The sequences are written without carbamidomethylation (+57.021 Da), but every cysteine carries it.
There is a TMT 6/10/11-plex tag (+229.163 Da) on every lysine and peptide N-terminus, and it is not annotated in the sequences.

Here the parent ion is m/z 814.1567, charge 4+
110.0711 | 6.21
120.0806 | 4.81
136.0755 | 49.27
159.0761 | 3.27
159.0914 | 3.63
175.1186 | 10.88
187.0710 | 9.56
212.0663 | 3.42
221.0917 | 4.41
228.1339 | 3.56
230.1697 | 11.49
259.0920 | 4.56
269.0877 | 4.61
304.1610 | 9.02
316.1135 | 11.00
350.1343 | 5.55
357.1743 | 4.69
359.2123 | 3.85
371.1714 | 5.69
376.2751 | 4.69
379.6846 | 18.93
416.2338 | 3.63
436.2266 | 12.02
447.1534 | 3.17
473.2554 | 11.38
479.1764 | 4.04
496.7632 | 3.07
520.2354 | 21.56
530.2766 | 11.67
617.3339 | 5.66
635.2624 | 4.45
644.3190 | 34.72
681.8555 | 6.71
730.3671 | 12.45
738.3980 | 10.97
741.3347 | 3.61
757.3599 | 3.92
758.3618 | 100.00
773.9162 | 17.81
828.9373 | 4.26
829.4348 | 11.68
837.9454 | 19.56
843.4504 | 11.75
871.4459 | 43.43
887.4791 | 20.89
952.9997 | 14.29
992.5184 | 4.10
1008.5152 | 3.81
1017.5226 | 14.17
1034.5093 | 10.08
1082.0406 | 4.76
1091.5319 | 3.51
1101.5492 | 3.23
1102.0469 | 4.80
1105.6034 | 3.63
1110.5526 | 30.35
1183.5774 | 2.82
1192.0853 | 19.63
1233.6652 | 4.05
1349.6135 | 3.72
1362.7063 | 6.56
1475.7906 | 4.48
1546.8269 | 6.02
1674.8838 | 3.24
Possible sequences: {"EGGGNNLYGEEMVQALEQLKDSEER": "99%"}
PTMs: only the fixed ones; Chemical formula: C131[13C]8H223N35[15N]2O50S; Calculated mass: 3252.5974 Da; Precursor mass error: +0.1 ppm; Share of listed intensity explained: 90%
Explained peaks:
b6 758.3618
imm. Y 136.0755
b7 871.4459
b5 644.3190
y17²⁺ 1110.5526
y4 520.2354
y13²⁺ 887.4791
y18²⁺ 1192.0853
y12²⁺ 837.9454
y11²⁺ 773.9162
y14²⁺ 952.9997
y15²⁺ 1017.5226
a6 730.3671
a7 843.4504
y12-NH3²⁺ 829.4348
b4 530.2766
intact tag 230.1697
b3 473.2554
internal-GEE 316.1135
y10²⁺ 738.3980
y1 175.1186
b8 1034.5093
internal-GE 187.0710
y2 304.1610
y9²⁺ 681.8555
y9 1362.7063
y11 1546.8269
y8²⁺ 617.3339
internal-YGE 350.1343
y17-NH3²⁺ 1102.0469
y16²⁺ 1082.0406
internal-EE 259.0920
y10 1475.7906
y5 635.2624
internal-YG 221.0917
y12-H2O²⁺ 828.9373
y6 992.5184
y8 1233.6652
internal-YGEE 479.1764
b1 359.2123
y15-H2O²⁺ 1008.5152
b11 1349.6135
b2 416.2338
y7 1105.6034
b6-NH3 741.3347
internal-NL 228.1339
b9 1091.5319
internal-GE-CO 159.0761
y12 1674.8838
y17-H2O²⁺ 1101.5492
internal-GEEM 447.1534
y6²⁺ 496.7632
y18-NH3²⁺ 1183.5774

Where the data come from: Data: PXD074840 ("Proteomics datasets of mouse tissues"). The sample comes from Mus musculus. Conditions of this sample: strain: C57BL/6N; sex: male and female mixed in TMT set. The proteins underwent trypsin digestion. Tandem mass spectra were obtained on Orbitrap Exploris 240 by means of HCD fragmentation.